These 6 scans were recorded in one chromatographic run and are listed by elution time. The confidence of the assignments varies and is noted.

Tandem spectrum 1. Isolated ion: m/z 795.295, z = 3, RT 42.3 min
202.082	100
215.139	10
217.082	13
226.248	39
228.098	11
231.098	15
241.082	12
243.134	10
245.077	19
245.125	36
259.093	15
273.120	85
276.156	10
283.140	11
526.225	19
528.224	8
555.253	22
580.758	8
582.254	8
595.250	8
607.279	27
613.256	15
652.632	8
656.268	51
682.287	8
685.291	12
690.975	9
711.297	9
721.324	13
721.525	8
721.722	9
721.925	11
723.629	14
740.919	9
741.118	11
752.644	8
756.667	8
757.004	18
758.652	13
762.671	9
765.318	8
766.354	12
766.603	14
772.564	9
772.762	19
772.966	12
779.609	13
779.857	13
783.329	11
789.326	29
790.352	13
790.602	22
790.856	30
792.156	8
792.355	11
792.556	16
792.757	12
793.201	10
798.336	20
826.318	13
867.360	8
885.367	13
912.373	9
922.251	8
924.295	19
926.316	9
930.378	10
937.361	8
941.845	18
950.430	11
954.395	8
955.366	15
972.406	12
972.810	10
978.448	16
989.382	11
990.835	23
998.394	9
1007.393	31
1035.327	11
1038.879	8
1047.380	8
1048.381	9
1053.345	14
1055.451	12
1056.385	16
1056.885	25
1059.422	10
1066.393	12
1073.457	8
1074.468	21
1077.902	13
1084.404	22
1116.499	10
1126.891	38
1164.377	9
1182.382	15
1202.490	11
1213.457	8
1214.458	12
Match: SGGAPGGAGGESSTEEEDES(+79.97)HDEL
Match confidence: confident, 99%
Also possible: -
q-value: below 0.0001 | Measured neutral mass: 2382.863 Da
Ion assignments: 202.08 (b3) | 243.13 (y2-H2O) | 245.13 (a4) | 273.12 (b4) | 283.14 (int(GGAP)) | 555.25 (b8) | 582.25 (y5-H3PO4) | 711.30 (y6-H3PO4) | 798.34 (b11) | 826.32 (y7-H3PO4) | 867.36 (b12-H2O) | 885.37 (b12) | 924.30 (y7) | 941.85 (y17-H2O^2) | 954.40 (b13-H2O) | 955.37 (y8-H3PO4) | 972.41 (b13) | 1007.39 (y20-H3PO4^2) | 1035.33 (y8-H2O) | 1047.38 (y20-H2O^2) | 1053.35 (y8) | 1055.45 (b14-H2O) | 1056.39 (y20^2) | 1056.89 (y20^2 13C) | 1073.46 (b14) | 1077.90 (b23-H3PO4^2) | 1084.40 (y9-H3PO4) | 1126.89 (b23^2) | 1164.38 (y9-H2O) | 1182.38 (y9) | 1202.49 (b15) | 1213.46 (y10-H3PO4)

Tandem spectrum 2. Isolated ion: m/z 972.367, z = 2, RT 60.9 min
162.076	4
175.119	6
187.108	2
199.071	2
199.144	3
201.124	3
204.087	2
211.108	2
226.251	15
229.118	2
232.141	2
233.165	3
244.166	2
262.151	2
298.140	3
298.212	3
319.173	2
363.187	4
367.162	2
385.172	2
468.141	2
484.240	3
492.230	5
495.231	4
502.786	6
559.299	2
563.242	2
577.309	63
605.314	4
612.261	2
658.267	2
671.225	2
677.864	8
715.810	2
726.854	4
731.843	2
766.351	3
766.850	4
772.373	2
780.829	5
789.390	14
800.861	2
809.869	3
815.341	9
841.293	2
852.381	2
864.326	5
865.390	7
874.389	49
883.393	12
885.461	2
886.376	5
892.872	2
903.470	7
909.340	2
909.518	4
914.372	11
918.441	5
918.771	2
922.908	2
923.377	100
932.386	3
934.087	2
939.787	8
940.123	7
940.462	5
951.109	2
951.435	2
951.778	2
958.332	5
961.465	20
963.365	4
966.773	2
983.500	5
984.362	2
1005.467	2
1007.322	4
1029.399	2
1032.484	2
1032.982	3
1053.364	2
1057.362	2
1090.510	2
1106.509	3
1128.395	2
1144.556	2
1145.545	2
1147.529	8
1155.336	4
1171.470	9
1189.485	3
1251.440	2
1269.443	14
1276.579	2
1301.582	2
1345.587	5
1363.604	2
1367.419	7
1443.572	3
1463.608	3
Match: TDS(+79.97)MRS(+79.97)TSEPDPFASR
Match confidence: fairly confident, 95%
Also possible: -
Measured neutral mass: 1942.719 Da
Ion assignments: 175.12 (y1) | 199.07 (b2-H2O) | 262.15 (y2) | 559.30 (y5-H2O) | 577.31 (y5) | 671.23 (b5) | 731.84 (y13-H3PO4^2) | 780.83 (y13^2) | 789.39 (y7) | 815.34 (y14-H3PO4^2) | 841.29 (b7-H3PO4) | 864.33 (y14^2) | 918.44 (y8) | 923.38 (parent-H3PO4^2) | 963.37 (parent-H2O^2) | 1005.47 (y9) | 1057.36 (b9-H3PO4) | 1106.51 (y10) | 1155.34 (b9) | 1269.44 (b11-H3PO4) | 1367.42 (b11)

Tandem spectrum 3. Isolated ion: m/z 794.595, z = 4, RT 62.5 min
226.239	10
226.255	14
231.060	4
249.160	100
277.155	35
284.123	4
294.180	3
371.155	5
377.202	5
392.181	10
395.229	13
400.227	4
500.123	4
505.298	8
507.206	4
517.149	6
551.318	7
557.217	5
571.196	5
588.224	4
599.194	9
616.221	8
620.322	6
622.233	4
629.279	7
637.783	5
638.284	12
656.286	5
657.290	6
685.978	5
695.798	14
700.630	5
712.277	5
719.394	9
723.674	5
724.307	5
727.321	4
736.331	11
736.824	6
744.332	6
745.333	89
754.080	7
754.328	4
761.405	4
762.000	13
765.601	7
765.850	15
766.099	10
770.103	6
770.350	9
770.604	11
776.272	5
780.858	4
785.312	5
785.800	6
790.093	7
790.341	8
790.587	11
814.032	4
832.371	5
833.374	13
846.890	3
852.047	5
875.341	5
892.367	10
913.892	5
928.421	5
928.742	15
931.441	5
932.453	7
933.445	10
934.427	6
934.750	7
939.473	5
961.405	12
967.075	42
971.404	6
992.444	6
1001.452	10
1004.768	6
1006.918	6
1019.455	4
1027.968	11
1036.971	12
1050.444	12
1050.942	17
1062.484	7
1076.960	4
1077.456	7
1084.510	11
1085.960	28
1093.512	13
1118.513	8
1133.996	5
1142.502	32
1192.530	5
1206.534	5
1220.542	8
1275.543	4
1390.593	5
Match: YLDDDNGVIASADAHQESDSSS(+79.97)VVDKTEK
Match confidence: doubtful, 30%
Also possible: YLDDDNGVIASADAHQESDSS(+79.97)SVVDKTEK [doubtful, 25%]; YLDDDNGVIASADAHQESDS(+79.97)SSVVDKTEK [doubtful, 25%]; YLDDDNGVIASADAHQES(+79.97)DSSSVVDKTEK [doubtful, 15%]
Localization is not certain.
Measured neutral mass: 3174.351 Da
Ion assignments for the leading candidate: 231.06 (int(DD)) | 249.16 (a2) | 277.16 (b2) | 377.20 (y3) | 392.18 (b3) | 505.30 (y4) | 507.21 (b4) | 620.32 (y5) | 622.23 (b5) | 637.78 (y11^2) | 700.63 (y19^3) | 719.39 (y6) | 724.31 (y20^3) | 762.00 (y21^3) | 770.10 (parent-H3PO4^4) | 770.35 (parent-H3PO4^4 13C) | 770.60 (parent-H3PO4^4 13C2) | 776.27 (b7-NH3) | 790.09 (parent-H2O^4) | 790.34 (parent-NH3^4) | 790.59 (parent-NH3^4 13C) | 814.03 (y23^3) | 852.05 (y24^3) | 875.34 (b8-NH3) | 892.37 (b8) | 913.89 (y16^2) | 928.74 (y26^3) | 967.08 (y27^3) | 971.40 (y17^2) | 1001.45 (y19-H3PO4^2) | 1004.77 (y28^3) | 1006.92 (y18^2) | 1036.97 (y20-H3PO4^2) | 1050.44 (y19^2) | 1050.94 (y19^2 13C) | 1076.96 (y20-H2O^2) | 1077.46 (y20-NH3^2) | 1085.96 (y20^2) | 1093.51 (y21-H3PO4^2) | 1134.00 (y21-NH3^2) | 1142.50 (y21^2) | 1220.54 (y23^2)

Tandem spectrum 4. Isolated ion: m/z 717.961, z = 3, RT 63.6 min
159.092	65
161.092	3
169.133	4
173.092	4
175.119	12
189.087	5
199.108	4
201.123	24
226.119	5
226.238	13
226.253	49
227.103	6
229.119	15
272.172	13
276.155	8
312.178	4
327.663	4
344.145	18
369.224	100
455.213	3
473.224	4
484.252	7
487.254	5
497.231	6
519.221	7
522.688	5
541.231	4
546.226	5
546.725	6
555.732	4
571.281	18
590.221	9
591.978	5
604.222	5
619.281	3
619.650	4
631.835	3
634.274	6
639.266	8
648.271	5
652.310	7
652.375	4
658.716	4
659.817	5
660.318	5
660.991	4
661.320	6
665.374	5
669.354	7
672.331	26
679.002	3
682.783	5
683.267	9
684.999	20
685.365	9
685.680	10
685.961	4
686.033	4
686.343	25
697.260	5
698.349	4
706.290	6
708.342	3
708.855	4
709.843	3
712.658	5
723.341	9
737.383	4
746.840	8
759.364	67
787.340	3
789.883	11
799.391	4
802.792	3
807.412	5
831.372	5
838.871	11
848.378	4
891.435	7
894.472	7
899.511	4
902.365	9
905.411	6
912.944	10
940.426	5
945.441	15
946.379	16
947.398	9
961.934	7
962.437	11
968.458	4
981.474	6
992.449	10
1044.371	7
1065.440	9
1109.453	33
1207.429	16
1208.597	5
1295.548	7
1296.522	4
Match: T(+79.97)SERYPDDYWSTSDPPR
Match confidence: leaning, 70%
Also possible: TS(+79.97)ERYPDDYWSTSDPPR [doubtful, 30%]
Localization is not certain.
Measured neutral mass: 2150.861 Da
Ion assignments for the leading candidate: 159.09 (W immonium) | 161.09 (int(ST-CO)) | 175.12 (y1) | 189.09 (int(ST)) | 272.17 (y2) | 327.66 (y6-H2O^2) | 369.22 (y3) | 473.22 (y8^2) | 484.25 (y4) | 522.69 (b8^2) | 571.28 (y5) | 604.22 (b9^2) | 619.28 (b5-H3PO4) | 648.27 (b10-H3PO4^2) | 672.33 (y6) | 697.26 (b10^2) | 759.36 (y7) | 831.37 (b7-H3PO4) | 945.44 (y8) | 1044.37 (b8) | 1109.45 (b9-H3PO4) | 1207.43 (b9)

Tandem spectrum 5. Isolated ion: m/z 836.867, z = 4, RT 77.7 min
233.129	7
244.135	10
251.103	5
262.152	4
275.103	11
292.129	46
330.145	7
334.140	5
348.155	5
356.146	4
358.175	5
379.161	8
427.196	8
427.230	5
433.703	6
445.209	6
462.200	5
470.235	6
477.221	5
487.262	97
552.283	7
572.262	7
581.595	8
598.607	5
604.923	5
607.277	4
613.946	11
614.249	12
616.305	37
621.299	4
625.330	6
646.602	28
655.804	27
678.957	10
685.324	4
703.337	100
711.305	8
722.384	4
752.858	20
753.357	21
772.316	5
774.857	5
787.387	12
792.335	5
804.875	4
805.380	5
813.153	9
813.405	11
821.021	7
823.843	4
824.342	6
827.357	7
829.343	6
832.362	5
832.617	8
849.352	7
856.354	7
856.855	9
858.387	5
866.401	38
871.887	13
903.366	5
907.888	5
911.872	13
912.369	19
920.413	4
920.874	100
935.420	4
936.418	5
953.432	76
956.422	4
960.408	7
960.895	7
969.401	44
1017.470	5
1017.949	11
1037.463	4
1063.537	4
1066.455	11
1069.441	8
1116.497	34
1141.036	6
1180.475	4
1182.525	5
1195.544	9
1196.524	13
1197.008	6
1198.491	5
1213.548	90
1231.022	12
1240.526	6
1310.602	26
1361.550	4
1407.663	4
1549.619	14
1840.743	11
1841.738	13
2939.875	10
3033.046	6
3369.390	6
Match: YQSTYEGYGS(+79.97)PIREEPPPPYSYSEPQSR
Match confidence: confident, 98%
Also possible: -
Measured neutral mass: 3343.439 Da
Ion assignments: 244.14 (y4^2) | 251.10 (int(YS)) | 262.15 (y2) | 275.10 (b2-NH3) | 292.13 (b2) | 330.15 (int(PYS-H2O)) | 348.16 (int(PYS)) | 356.15 (int(EEP)) | 358.18 (int(PPY)) | 379.16 (b3) | 433.70 (y7^2) | 445.21 (int(PPYS)) | 462.20 (b4-H2O) | 470.24 (y4-NH3) | 477.22 (y8^2) | 487.26 (y4) | 552.28 (int(PPPPY)) | 607.28 (y10^2) | 616.31 (y5) | 625.33 (int(PIREE)) | 655.80 (y11^2) | 685.32 (y6-H2O) | 703.34 (y6) | 722.38 (int(PIREEP)) | 752.86 (y13^2) | 753.36 (y13^2 13C) | 772.32 (b6) | 829.34 (b7) | 832.36 (parent-H2O^4) | 832.62 (parent-NH3^4) | 856.35 (b14^2) | 856.86 (b14^2 13C) | 858.39 (y22^3) | 866.40 (y7) | 871.89 (b15-H3PO4^2) | 911.87 (b15-H2O^2) | 912.37 (b15-NH3^2) | 920.41 (b16-H3PO4^2) | 920.87 (b15^2) | 935.42 (y8-H2O) | 953.43 (y8) | 960.90 (b16-NH3^2) | 969.40 (b16^2) | 1017.47 (b18-H3PO4^2) | 1066.46 (b18^2) | 1116.50 (y9) | 1195.54 (y10-H2O) | 1213.55 (y10) | 1231.02 (b21-H2O^2) | 1310.60 (y11) | 1407.66 (y12) | 1840.74 (b15) | 1841.74 (b15 13C)

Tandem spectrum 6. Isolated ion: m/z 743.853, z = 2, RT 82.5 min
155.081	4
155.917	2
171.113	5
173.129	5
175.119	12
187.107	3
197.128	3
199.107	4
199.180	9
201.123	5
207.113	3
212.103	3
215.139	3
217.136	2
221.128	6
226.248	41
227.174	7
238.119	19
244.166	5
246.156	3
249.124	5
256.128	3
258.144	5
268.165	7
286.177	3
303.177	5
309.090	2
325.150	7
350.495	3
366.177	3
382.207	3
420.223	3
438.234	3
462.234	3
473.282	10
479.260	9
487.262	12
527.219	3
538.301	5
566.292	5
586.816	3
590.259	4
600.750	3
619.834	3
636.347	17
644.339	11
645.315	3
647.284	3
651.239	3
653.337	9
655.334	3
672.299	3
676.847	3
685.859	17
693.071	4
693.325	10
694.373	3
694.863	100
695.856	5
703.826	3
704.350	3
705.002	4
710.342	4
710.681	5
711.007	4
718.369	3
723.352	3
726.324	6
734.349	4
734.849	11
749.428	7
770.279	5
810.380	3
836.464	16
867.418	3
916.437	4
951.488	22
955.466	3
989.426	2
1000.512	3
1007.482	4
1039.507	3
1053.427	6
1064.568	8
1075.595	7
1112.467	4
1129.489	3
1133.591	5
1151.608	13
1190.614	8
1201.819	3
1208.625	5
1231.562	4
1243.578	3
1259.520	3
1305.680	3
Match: TPGS(+79.97)IDSLYGLQR
Match confidence: leaning, 65%
Also possible: T(+79.97)PGSIDSLYGLQR [doubtful, 30%]
Localization is not certain.
Measured neutral mass: 1485.691 Da
Ion assignments for the leading candidate: 155.08 (int(PG)) | 171.11 (a2) | 173.13 (int(SL-CO)) | 175.12 (y1) | 199.11 (b2) | 201.12 (int(SL)) | 238.12 (b3-H2O) | 256.13 (b3) | 303.18 (y2) | 325.15 (b4-H3PO4) | 438.23 (b5-H3PO4) | 462.23 (int(YGLQ)) | 473.28 (y4) | 636.35 (y5) | 644.34 (y12-H3PO4^2) | 651.24 (b6) | 693.33 (y12^2) | 694.86 (parent-H3PO4^2) | 734.85 (parent-H2O^2) | 749.43 (y6) | 836.46 (y7) | 916.44 (b9-H3PO4) | 951.49 (y8) | 1053.43 (b10-H2O) | 1064.57 (y9) | 1133.59 (y10-H3PO4) | 1190.61 (y11-H3PO4) | 1231.56 (y10)

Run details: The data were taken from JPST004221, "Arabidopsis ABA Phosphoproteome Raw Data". The sample is from Arabidopsis thaliana. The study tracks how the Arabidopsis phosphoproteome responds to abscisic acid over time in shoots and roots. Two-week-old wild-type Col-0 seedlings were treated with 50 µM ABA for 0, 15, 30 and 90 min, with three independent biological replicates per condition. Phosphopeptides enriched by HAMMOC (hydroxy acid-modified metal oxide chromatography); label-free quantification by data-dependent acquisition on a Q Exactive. Sample details: strain: Col-0; genotype: wild type; material: root; treatment: abscisic acid (ABA); dose: 50 µM; time: 0 min; extract: phosphopeptide enrichment (HAMMOC). For digestion, trypsin was used. Peptides were fragmented with HCD and the spectra were recorded on Q Exactive.